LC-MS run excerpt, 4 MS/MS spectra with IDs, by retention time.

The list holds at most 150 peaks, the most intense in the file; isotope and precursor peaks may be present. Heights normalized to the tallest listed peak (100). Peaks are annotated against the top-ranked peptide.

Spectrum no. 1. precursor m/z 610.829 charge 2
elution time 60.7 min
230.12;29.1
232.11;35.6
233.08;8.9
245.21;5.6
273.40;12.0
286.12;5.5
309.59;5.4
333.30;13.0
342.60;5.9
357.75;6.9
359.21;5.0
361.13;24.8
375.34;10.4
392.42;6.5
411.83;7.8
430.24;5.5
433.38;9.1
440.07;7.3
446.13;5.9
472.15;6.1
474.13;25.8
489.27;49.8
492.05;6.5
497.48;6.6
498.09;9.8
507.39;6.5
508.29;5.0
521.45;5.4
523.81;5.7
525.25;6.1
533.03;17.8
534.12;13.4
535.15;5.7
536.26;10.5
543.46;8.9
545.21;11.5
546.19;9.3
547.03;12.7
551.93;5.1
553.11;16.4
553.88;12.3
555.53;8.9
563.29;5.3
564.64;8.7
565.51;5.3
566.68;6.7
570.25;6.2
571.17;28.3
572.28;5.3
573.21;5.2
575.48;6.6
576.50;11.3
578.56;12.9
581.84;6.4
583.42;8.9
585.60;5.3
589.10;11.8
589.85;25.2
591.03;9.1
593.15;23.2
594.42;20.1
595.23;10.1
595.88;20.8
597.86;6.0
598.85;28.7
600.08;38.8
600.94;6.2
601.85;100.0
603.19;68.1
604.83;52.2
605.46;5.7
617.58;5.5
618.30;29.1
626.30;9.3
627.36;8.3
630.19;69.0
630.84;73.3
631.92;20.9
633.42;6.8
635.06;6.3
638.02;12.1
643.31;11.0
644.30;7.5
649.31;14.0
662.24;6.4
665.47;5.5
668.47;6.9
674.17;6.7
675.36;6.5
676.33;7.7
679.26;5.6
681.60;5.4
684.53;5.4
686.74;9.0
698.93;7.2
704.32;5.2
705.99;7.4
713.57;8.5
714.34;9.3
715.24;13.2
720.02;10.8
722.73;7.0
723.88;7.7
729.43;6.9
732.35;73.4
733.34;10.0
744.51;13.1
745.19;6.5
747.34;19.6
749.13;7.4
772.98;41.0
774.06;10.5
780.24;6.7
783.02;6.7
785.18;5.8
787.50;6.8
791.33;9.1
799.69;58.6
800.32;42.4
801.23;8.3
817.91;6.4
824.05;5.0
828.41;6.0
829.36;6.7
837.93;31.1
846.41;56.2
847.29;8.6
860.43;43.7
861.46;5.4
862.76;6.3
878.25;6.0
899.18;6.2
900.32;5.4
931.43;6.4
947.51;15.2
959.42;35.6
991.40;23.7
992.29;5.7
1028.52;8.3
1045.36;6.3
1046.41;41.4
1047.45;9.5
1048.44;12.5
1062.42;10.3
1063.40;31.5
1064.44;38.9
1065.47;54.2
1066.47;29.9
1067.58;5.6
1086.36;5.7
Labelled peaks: [(375.34, "y3"), (489.27, "y4"), (618.30, "y5"), (747.34, "y6"), (860.43, "y7"), (361.13, "b1"), (474.13, "b2"), (603.19, "b3"), (732.35, "b4"), (846.41, "b5"), (959.42, "b6"), (1046.41, "b7"), (714.34, "b4-H2O"), (828.41, "b5-H2O"), (829.36, "b5-NH3"), (1028.52, "b7-H2O"), (601.85, "parent-H2O^2+"), (733.34, "b4 iso1"), (847.29, "b5 iso1"), (861.46, "y7 iso1"), (1047.45, "b7 iso1")]
Match: [TMT6plex]-MLEENLSR, very strong
Monoisotopic mass: 1219.6434 Da
Intensity explained: 28%
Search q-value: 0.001
Stretches of unproven order: none

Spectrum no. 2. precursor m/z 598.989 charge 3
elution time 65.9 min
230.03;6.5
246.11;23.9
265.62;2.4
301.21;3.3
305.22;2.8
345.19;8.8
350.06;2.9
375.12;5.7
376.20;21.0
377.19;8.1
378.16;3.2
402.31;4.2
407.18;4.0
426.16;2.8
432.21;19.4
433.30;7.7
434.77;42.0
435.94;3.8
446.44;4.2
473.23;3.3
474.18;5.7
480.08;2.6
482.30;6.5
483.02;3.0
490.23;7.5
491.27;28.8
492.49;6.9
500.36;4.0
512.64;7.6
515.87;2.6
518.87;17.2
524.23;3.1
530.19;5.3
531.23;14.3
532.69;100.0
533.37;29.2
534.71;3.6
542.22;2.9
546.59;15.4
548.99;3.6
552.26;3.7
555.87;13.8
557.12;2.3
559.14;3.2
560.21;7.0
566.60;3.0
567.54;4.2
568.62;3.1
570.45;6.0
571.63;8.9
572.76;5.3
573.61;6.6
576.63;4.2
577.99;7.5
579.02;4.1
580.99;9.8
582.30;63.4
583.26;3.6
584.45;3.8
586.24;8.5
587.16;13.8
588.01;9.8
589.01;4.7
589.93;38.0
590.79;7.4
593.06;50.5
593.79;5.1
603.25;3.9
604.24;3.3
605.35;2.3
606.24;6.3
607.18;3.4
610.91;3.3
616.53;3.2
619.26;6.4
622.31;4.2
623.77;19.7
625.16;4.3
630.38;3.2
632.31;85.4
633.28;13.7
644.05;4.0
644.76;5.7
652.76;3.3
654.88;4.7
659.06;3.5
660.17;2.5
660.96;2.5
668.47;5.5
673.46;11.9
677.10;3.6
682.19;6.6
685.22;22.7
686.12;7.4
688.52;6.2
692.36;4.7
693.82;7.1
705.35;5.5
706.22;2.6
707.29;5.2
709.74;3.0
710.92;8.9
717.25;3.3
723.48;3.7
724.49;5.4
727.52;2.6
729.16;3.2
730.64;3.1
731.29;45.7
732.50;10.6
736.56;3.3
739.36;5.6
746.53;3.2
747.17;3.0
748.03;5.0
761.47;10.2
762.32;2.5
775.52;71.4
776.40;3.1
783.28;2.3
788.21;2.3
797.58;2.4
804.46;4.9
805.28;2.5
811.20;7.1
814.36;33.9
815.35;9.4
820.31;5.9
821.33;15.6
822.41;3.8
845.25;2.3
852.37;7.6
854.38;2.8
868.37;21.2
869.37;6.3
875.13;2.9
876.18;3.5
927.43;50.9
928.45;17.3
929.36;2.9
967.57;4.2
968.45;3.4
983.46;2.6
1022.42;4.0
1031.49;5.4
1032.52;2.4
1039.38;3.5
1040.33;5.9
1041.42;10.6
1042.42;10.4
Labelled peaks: [(246.11, "y2"), (375.12, "y3"), (432.21, "y4"), (531.23, "y5"), (632.31, "y6"), (731.29, "y7"), (868.37, "y8"), (434.77, "y8^2+"), (491.27, "y9^2+"), (555.87, "y10^2+"), (301.21, "b1"), (685.22, "b5"), (814.36, "b6"), (927.43, "b7"), (532.69, "b8^2+"), (582.30, "b9^2+"), (710.92, "b12^2+"), (775.52, "b13^2+"), (623.77, "b10-H2O^2+"), (673.46, "b11-H2O^2+"), (593.06, "parent-H2O^3+"), (433.30, "y4 iso1"), (633.28, "y6 iso1"), (686.12, "b5 iso1"), (815.35, "b6 iso1"), (869.37, "y8 iso1"), (928.45, "b7 iso1")]
Match: [TMT6plex]-APTADEIHVTVGEAR, very strong
Monoisotopic mass: 1793.9475 Da
Intensity explained: 54%
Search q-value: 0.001
Stretches of unproven order: P2-D5, A14-R15

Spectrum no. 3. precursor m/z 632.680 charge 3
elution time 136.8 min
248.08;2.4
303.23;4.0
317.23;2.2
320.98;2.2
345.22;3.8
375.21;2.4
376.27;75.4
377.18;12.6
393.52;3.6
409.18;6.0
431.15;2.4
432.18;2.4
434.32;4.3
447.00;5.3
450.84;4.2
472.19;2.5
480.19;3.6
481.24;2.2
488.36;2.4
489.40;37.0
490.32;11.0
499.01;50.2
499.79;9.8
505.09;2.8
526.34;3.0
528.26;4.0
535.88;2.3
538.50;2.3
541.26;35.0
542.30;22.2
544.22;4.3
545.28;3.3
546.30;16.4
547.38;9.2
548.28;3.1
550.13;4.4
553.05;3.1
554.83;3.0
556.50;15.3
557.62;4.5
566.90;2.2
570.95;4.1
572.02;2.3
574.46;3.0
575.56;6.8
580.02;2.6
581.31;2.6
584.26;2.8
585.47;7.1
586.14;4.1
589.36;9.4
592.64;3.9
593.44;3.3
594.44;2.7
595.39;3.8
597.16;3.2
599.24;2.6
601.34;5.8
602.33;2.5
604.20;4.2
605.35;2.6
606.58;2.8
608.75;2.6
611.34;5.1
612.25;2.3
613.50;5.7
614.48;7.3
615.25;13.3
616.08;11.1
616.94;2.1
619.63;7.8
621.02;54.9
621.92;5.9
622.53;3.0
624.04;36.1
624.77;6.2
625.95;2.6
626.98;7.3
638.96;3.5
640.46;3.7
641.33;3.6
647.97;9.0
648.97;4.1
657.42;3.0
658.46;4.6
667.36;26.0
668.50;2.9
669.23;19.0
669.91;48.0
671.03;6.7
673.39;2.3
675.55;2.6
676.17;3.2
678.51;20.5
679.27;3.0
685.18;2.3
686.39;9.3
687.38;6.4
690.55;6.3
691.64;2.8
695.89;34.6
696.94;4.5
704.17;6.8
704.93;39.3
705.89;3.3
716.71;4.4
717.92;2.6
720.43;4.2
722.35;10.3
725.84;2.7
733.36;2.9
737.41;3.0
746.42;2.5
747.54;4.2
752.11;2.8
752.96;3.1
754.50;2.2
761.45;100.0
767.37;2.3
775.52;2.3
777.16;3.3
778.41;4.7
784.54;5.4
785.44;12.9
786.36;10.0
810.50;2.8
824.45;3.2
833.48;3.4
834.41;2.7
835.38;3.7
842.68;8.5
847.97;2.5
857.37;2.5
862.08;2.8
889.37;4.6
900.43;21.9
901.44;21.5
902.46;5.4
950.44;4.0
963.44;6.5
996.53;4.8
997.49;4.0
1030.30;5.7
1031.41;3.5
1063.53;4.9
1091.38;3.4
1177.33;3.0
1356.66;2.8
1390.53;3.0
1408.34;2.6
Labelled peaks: [(345.22, "y3"), (541.26, "y5"), (640.46, "y6"), (996.53, "y10"), (499.01, "y10^2+"), (556.50, "y11^2+"), (472.19, "b2"), (686.39, "b4"), (785.44, "b5"), (900.43, "b6"), (678.51, "b11^2+"), (669.23, "b11-H2O^2+ or b4-NH3")]
Match: [TMT6plex]-ELDVVDPDGSVPVGLR, very strong
Monoisotopic mass: 1895.0203 Da
Intensity explained: 16%
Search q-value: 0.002
Stretches of unproven order: E1-L2, D3-V4, P7-S10, P12-V13, G14-R16

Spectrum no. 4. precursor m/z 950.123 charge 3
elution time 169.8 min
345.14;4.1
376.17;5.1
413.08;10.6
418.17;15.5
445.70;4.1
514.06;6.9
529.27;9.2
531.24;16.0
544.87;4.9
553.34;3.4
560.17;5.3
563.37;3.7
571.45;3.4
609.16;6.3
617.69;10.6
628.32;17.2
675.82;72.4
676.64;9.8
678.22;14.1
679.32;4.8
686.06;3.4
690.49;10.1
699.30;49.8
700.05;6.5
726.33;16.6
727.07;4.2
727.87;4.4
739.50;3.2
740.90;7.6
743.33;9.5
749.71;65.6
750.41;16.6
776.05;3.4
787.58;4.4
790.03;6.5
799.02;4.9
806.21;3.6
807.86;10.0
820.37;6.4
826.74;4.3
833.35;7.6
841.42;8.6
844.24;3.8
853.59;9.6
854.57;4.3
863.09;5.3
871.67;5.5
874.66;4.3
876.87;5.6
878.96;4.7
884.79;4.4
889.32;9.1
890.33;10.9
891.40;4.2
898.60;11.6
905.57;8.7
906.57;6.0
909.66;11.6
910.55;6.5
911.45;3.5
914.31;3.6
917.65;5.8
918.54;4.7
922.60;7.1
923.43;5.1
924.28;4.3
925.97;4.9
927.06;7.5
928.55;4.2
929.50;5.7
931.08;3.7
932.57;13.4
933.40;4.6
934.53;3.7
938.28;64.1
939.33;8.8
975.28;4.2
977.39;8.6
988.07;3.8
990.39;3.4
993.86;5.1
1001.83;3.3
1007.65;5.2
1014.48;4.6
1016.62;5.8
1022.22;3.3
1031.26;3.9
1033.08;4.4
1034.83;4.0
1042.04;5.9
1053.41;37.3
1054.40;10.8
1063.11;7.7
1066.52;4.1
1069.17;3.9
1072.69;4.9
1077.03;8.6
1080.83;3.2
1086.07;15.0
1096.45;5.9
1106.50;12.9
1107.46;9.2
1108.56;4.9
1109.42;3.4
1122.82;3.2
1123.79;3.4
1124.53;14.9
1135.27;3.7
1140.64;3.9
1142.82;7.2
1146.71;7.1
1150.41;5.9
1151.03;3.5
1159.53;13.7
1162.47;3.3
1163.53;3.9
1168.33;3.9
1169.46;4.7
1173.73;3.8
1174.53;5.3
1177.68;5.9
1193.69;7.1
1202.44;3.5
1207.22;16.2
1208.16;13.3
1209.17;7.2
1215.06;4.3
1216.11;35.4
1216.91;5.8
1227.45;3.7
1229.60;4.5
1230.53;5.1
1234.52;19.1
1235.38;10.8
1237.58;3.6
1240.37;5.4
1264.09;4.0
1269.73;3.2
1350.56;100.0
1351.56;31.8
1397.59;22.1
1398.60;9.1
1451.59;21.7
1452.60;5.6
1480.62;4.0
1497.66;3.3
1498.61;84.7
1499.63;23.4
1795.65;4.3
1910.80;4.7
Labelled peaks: [(418.17, "y3"), (531.24, "y4"), (678.22, "y5"), (841.42, "y6"), (938.28, "y7"), (1053.41, "y8"), (1124.53, "y9"), (1350.56, "y11"), (675.82, "y11^2+"), (1451.59, "y12"), (726.33, "y12^2+"), (807.86, "y13^2+"), (345.14, "b1"), (529.27, "b3"), (628.32, "b4"), (743.33, "b5"), (890.33, "b6"), (977.39, "b7"), (1106.50, "b8"), (1234.52, "b9"), (617.69, "b9^2+"), (1397.59, "b10"), (699.30, "b10^2+"), (1498.61, "b11"), (749.71, "b11^2+"), (898.60, "b14^2+"), (1910.80, "b15"), (1086.07, "b17^2+"), (1159.53, "b18^2+"), (1216.11, "b19^2+"), (1480.62, "b11-H2O"), (889.32, "b14-H2O^2+"), (1077.03, "b17-H2O^2+"), (1207.22, "b19-H2O^2+"), (679.32, "y5 iso1"), (891.40, "b6 iso1"), (939.33, "y7 iso1"), (1054.40, "y8 iso1"), (1235.38, "b9 iso1"), (1351.56, "y11 iso1"), (1398.60, "b10 iso1"), (1452.60, "y12 iso1"), (1499.63, "b11 iso1")]
Match: [TMT6plex]-DALVDFSEQYTPEADPYFIQDR, very strong
Monoisotopic mass: 2847.3442 Da
Intensity explained: 62%
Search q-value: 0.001
Stretches of unproven order: A2-L3, P12-E13, Q20-R22

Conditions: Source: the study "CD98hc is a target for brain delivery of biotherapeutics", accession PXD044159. Biological source: Homo sapiens. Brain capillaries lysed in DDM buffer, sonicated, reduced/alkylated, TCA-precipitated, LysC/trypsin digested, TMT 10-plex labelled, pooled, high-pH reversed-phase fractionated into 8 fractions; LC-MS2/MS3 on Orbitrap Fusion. For digestion, trypsin was used. Which instrument and fragmentation? Orbitrap Fusion and CID. The fragment scans are low resolution (about ±0.5 m/z).